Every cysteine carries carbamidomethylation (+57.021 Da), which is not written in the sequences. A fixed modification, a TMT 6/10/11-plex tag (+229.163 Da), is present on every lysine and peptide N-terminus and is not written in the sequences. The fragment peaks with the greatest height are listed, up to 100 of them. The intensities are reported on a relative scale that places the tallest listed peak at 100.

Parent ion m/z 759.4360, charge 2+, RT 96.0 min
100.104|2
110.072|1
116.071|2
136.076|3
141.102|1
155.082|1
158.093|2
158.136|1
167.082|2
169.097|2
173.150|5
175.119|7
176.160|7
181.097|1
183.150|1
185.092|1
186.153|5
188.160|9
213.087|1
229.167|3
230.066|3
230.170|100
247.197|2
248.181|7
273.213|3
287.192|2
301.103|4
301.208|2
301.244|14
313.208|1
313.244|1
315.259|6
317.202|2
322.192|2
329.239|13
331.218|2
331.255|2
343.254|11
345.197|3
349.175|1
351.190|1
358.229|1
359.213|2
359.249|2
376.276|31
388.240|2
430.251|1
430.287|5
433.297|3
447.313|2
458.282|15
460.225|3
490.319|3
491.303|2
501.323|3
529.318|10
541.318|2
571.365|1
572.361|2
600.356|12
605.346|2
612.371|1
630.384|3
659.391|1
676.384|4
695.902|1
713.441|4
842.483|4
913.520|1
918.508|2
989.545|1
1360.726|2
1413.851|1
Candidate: VEAALEANDK (0.99)
Modifications: only the fixed ones
Chemical formula: C60[13C]8H114N14[15N]2O22
Precursor error: +4.7 ppm
Intensity explained: 61%
Bonds covered: 9 of 9
Ion assignments:
  376.28 y1
  491.30 y2
  605.35 y3
  676.38 y4
  918.51 y6
  989.55 y7
  329.24 b1
  458.28 b2
  529.32 b3
  600.36 b4
  713.44 b5
  842.48 b6
  913.52 b7
  359.25 y1-NH3
  301.24 a1
  430.29 a2
  501.32 a3
  572.36 a4
  230.17 whole tag

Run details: Digestion was done with trypsin. Fragmentation by HCD; spectra measured on Q Exactive HF.